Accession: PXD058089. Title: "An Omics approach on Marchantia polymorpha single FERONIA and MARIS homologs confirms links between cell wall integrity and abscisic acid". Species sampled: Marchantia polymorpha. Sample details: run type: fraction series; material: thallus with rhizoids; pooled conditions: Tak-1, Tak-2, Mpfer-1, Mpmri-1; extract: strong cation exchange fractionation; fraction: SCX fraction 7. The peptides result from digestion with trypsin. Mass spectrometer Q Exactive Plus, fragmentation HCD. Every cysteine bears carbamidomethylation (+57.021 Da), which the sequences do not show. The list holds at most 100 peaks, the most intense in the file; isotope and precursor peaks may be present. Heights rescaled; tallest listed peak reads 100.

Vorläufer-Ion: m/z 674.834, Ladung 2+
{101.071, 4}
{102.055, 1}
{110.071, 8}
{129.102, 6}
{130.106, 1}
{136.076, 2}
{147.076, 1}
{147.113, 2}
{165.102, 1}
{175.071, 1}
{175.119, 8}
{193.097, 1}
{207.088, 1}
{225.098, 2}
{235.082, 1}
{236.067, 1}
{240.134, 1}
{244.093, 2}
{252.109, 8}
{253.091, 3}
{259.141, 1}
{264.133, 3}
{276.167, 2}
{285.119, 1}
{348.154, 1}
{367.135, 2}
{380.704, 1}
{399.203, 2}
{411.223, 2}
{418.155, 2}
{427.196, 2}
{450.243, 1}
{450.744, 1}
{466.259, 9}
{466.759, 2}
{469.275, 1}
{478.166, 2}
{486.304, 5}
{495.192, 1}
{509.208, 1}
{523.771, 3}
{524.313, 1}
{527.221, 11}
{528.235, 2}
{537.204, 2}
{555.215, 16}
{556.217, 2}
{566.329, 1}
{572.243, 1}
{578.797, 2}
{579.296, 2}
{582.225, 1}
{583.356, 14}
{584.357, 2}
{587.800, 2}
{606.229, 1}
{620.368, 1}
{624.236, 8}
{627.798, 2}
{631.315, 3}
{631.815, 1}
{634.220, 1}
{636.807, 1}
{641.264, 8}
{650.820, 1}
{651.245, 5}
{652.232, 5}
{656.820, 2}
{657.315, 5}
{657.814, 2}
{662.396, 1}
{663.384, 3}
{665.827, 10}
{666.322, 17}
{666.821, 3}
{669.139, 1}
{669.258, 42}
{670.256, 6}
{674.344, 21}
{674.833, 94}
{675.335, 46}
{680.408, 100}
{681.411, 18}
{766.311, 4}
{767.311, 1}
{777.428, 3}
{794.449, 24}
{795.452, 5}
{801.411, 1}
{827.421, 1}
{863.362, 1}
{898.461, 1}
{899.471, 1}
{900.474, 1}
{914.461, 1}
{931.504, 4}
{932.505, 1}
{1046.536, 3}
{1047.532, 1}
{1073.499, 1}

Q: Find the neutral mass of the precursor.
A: The calculation (m/z − 1.00728) × 2 returns 1347.653 Da.

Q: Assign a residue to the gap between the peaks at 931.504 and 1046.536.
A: The match is aspartate (D): gap 115.032, residue mass 115.027.

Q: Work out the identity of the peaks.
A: immonium Q = 101.071 | immonium H = 110.071 | a2 = 147.076 | b2 = 175.071 | y1 = 175.119 | internal DH-CO = 225.098 | internal QD = 244.093 | internal HN = 252.109 | internal DH = 253.091 | y2-NH3 = 259.141 | y2 = 276.167 | b3-H2O = 285.119 | internal DHN = 367.135 | b4 = 418.155 | y8^2 = 466.259 | y8^2 M+1 = 466.759 | y4-NH3 = 469.275 | y4 = 486.304 | internal QDHN = 495.192 | y9^2 = 523.771 | a5 = 527.221 | b5-H2O = 537.204 | b5 = 555.215 | b5 M+1 = 556.217 | y5-NH3 = 566.329 | y10-H2O^2 = 578.797 | y10-H2O^2 M+1 = 579.296 | y5 = 583.356 | y5 M+1 = 584.357 | y10^2 = 587.800 | y11^2 = 631.315 | y11^2 M+1 = 631.815 | a6 = 641.264 | b6-H2O = 651.245 | b6-NH3 = 652.232 | y6-H2O = 662.396 | y6-NH3 = 663.384 | p-H2O^2 = 665.827 | p-NH3^2 = 666.322 | p-NH3^2 M+1 = 666.821 | b6 = 669.258 | b6 M+1 = 670.256 | p^2 = 674.833 | p^2 M+1 = 675.335 | y6 = 680.408 | y6 M+1 = 681.411 | b7 = 766.311 | b7 M+1 = 767.311 | y7-NH3 = 777.428 | y7 = 794.449 | y7 M+1 = 795.452 | b8 = 863.362 | y8 = 931.504 | y8 M+1 = 932.505 | y9 = 1046.536 | y9 M+1 = 1047.532 | b10 = 1073.499

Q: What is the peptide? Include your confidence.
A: SSQDHNPPPLTR
Probability correct: 0.99